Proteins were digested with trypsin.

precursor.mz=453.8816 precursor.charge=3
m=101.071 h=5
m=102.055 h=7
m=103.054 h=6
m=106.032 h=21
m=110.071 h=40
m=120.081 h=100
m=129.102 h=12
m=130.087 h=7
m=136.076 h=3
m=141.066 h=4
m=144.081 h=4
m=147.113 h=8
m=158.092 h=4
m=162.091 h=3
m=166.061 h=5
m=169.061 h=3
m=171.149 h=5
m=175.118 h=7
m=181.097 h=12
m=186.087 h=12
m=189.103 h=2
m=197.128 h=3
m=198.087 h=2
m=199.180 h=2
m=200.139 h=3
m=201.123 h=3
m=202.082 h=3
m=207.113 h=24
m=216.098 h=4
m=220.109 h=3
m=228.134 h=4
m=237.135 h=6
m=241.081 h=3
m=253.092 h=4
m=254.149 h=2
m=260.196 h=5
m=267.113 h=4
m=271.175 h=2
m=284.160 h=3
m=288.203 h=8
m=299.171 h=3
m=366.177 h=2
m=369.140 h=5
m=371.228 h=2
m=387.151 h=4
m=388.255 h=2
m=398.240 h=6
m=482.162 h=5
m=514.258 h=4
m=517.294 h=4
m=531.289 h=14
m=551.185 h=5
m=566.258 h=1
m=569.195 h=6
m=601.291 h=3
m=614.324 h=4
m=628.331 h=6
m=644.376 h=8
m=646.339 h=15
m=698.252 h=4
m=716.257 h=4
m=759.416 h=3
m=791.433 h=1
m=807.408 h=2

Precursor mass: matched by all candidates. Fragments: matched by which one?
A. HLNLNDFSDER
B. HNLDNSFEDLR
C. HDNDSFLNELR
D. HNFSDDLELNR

HDNDSFLNELR, option C. Series b and y, matched ions: 1 for A, 2 for B, 9 for C and 4 for D.

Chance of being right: 99%
Assignments: 120.08 (imm F), 110.07 (imm H), 531.29 (y(4)), 644.38 (y(5)), 288.20 (y(2)), 175.12 (y(1)), 102.06 (imm E), 569.20 (b(5)), 551.19 (b(5)-18), 482.16 (b(4)), 228.13 (internal-LN), 716.26 (b(6)), 158.09 (y(1)-17), 253.09 (b(2)), 514.26 (y(4)-17), 698.25 (b(6)-18), 200.14 (internal-LN-28), 271.18 (y(2)-17), 791.43 (y(6))